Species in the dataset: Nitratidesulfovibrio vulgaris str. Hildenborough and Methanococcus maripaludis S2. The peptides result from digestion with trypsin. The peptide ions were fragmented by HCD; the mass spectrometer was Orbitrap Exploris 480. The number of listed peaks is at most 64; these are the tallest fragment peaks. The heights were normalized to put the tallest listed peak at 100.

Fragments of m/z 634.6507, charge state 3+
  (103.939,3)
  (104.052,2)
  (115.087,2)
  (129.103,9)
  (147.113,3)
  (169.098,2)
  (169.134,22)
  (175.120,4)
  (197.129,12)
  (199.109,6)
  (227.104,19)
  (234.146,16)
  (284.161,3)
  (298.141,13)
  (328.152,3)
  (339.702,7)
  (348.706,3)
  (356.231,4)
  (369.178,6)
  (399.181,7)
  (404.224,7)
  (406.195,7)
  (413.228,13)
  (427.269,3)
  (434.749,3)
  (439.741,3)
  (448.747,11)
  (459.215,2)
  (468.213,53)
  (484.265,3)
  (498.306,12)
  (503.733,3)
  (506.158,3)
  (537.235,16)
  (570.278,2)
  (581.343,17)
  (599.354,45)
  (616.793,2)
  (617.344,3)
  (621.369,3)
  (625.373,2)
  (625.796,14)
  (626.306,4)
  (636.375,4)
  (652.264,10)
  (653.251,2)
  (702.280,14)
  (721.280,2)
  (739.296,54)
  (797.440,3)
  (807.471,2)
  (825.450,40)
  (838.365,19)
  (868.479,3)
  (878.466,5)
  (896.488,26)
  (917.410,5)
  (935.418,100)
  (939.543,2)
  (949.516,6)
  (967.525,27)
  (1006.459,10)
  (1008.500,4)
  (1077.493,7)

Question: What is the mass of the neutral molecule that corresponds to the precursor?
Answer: 1900.930 Da, from (m/z − 1.00728) × 3.

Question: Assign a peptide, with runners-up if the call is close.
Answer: KQVAATPEAAPVSDMGDSK
Chance of being right: 99%
Also possible: none found

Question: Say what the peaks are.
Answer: imm. M = 104.052, y1-H2O = 129.103, y1 = 147.113, int. AP = 169.098, int. PV-CO = 169.134, int. PV = 197.129, int. TP = 199.109, int. PE = 227.104, y2 = 234.146, int. PVS = 284.161, int. PEA = 298.141, int. TPE = 328.152, b7-H2O^2 = 339.702, b7^2 = 348.706, b3 = 356.231, int. PEAA = 369.178, b8-H2O^2 = 404.224, y4 = 406.195, b8^2 = 413.228, b4 = 427.269, b9-H2O^2 = 439.741, b9^2 = 448.747, y9^2 = 468.213, b10^2 = 484.265, b5 = 498.306, y10^2 = 503.733, y5 = 537.235, b6-H2O = 581.343, b6 = 599.354, y6 = 652.264, y7-H2O = 721.280, y7 = 739.296, b8 = 825.450, y8 = 838.365, b9 = 896.488, y9-H2O = 917.410, y9 = 935.418, b10-H2O = 949.516, b10 = 967.525, y10 = 1006.459, y11 = 1077.493

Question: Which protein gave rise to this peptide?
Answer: Peptidoglycan-associated lipoprotein (pal, Q726K3, Nitratidesulfovibrio vulgaris), residues 26 to 44.

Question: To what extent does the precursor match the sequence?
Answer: The calculated value is m/z 634.6473, and the resulting error is +5.4 ppm.